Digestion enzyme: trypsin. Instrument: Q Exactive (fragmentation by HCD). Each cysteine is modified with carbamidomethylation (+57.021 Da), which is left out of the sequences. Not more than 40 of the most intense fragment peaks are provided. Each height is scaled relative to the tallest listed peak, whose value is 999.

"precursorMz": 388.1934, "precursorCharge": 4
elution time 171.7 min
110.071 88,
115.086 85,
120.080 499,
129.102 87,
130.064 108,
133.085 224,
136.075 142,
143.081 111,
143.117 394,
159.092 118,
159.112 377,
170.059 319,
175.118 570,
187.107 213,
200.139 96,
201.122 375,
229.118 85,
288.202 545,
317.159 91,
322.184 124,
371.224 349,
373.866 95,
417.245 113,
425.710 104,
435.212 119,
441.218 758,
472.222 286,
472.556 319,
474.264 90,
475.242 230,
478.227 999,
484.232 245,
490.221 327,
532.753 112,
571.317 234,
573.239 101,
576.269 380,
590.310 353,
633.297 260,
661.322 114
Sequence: no peptide assigned